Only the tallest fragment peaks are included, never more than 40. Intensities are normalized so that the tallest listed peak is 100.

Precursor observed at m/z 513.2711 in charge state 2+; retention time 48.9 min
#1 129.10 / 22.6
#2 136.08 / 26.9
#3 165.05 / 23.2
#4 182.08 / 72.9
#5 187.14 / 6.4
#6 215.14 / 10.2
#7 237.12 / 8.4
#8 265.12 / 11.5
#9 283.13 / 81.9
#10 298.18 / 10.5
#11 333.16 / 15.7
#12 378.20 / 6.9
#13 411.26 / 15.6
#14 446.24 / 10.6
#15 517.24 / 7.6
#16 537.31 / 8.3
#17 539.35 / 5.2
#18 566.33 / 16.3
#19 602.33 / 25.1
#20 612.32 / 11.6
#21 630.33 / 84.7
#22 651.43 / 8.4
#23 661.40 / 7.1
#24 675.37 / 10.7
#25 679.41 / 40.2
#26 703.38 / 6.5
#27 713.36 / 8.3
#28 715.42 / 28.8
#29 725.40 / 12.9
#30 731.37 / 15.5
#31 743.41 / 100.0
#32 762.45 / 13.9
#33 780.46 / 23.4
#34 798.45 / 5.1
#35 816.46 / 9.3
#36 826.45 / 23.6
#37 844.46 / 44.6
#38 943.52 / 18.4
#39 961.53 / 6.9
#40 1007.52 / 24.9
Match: M[Oxidation]GKPSILTY - 99%
Elemental formula: C46H76N10O14S
Theoretical neutral mass: 1024.5263 Da
Matched intensity: 78%
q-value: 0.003
Protein: Haloacid dehalogenase-like hydrolase domain-containing 5 (HDHD5, Q9BXW7)
Observed mass: 1024.528 Da
Residues the ladder does not order: M1-K3, P4-S5
Interpreted peaks: 136.08 Imm-Y | 182.08 y1 | 187.14 internal LT-CO | 215.14 internal LT | 265.12 y2-H2O | 283.13 y2 | 298.18 internal PSI | 333.16 b3 | 378.20 y3-H2O | 411.26 internal PSIL | 517.24 b5 | 566.33 b6-CH4SO | 602.33 a6 | 612.32 b6-H2O | 630.33 b6 | 675.37 y6-H2O | 679.41 b7-CH4SO | 715.42 a7 | 725.40 b7-H2O | 743.41 b7 | 780.46 b8-CH4SO | 816.46 a8 | 826.45 b8-H2O | 844.46 b8

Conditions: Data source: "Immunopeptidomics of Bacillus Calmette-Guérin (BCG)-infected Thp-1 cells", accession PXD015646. The sample: organism: Homo sapiens infected with Mycobacterium bovis BCG; strain: THP-1; material: macrophage-like cells (PMA-differentiated); treatment: infection with BCG-GFP; extract: HLA class I-bound peptides (W6/32 immunoprecipitation); fraction: pooled even HPLC fractions. There was no protease digestion in this experiment. The instrument was Orbitrap Fusion Lumos.